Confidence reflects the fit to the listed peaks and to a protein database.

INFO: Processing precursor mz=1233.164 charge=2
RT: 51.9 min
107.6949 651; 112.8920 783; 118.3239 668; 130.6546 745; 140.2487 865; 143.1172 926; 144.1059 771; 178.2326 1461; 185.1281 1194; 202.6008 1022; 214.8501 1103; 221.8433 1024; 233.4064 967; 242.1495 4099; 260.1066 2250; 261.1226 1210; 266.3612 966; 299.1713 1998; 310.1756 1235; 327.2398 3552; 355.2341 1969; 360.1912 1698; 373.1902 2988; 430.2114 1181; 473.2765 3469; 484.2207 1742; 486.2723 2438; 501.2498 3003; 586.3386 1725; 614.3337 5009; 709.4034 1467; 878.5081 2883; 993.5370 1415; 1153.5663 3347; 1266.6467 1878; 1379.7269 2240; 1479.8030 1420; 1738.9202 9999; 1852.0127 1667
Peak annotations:
310.1756 y2
878.5081 y8
993.5370 y9
1153.5663 y10
1266.6467 y11
1379.7269 y12
1738.9202 y15
1852.0127 y16
185.1281 b2
242.1495 b3
355.2341 b4
614.3337 b6
709.4034 b7-H2O
327.2398 a4
586.3386 a6
260.1066 int(QM)
261.1226 int(PY)
299.1713 int(GIQ)
360.1912 int(PYV)
373.1902 int(IQM)
430.2114 int(GIQM)
473.2765 int(IPYV)
486.2723 int(IQMI)
Best candidate: ALGIQMIPYVLIC(+57.02)DGKGNIVYK (99%)
PTMs: carbamidomethylation on C13 | Molecular formula: C113H185N27O30S2 | Theoretical neutral mass: 2464.3222 Da | Cleavages seen: 11 of 21 | Stretches of unproven order: A1-L2, Q5-M6, P8-V10, G15-V20, Y21-K22

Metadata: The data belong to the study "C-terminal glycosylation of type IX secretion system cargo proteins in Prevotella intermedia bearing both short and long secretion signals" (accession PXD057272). This sample is of Prevotella intermedia ATCC 25611 = DSM 20706 origin. The digesting enzyme was trypsin. Acquired on Orbitrap Fusion Lumos.